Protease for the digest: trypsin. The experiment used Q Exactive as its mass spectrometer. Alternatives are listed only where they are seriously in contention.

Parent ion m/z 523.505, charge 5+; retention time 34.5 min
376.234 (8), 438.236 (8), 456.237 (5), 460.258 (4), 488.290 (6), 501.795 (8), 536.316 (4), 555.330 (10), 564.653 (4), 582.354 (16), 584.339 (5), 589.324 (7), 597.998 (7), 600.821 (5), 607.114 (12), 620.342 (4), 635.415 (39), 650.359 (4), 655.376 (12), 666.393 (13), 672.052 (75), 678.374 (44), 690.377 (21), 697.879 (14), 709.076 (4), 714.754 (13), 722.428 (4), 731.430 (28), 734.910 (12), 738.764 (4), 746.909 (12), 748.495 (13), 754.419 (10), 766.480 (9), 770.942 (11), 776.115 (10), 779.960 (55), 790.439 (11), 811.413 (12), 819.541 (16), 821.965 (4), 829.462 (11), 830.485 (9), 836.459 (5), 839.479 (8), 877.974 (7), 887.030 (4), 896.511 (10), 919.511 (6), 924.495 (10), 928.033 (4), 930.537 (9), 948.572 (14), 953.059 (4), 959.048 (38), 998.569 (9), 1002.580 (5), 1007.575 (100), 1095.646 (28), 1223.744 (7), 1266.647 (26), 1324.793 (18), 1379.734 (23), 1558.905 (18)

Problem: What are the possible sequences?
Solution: GMVLAKPGSITPHTKFEAIIYVLK (prob. 99%)

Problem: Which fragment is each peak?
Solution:
635.415  y5
672.052  y18 3+
714.754  y19 3+
722.428  y12-H2O 2+
731.430  y12 2+
748.495  y6
770.942  y13-H2O 2+
776.115  y21 3+
779.960  y13 2+
819.541  y7
821.965  y14-NH3 2+
830.485  y14 2+
887.030  y15 2+
924.495  b18-H2O 2+
930.537  y16 2+
948.572  y8
959.048  y17 2+
998.569  y18-H2O 2+
1007.575  y18 2+
1095.646  y9
1223.744  y10
1324.793  y11
1558.905  y13

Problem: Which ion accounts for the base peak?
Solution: The peak at m/z 1007.575 is y18 2+: the last 18 residues (PGSITPHTKFEAIIYVLK), charge 2+.